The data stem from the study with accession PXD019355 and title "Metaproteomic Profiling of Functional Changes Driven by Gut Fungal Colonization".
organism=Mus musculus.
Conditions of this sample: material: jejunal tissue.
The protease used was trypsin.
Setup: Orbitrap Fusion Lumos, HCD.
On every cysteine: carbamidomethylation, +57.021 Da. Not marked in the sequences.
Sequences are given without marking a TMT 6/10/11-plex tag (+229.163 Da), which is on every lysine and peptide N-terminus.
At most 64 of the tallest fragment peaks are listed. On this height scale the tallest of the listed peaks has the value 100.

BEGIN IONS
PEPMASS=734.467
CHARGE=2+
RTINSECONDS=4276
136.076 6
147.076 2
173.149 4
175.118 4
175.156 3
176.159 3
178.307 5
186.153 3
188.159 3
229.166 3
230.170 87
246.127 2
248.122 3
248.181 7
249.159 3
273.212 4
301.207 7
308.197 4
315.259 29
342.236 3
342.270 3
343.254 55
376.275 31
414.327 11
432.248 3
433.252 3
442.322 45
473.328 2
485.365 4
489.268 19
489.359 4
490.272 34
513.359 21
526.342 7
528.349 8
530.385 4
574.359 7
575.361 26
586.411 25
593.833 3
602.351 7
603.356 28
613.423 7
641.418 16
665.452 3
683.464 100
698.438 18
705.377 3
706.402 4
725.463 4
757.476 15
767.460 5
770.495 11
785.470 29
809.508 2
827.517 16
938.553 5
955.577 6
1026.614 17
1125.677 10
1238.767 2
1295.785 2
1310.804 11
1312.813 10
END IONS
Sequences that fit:
1. LVAQGSPPLK | secure
Molecular formula: C62[13C]8H120N14[15N]2O17
Theoretical neutral mass: 1466.9226 Da
Bonds covered: 9 of 9
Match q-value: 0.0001
Source protein: Peroxisomal bifunctional enzyme (Ehhadh, Q9DBM2)
Location: 696-705
Taxon: Mus musculus
Order taken from the database: none
Explained peaks:
y1	376.28
y2	489.36
y3	586.41
y4	683.46
y5	770.50
y6	827.52
y7	955.58
y8	1026.61
y9	1125.68
b1	343.25
b2	442.32
b3	513.36
b4	641.42
b5	698.44
b6	785.47
y4-18	665.45
y6-18	809.51
y7-17	938.55
b6-18	767.46
a1	315.26
a2	414.33
a3	485.37
a4	613.42
a6	757.48
parent-18^2	725.46
PPL internal	308.20
cleaved tag	230.17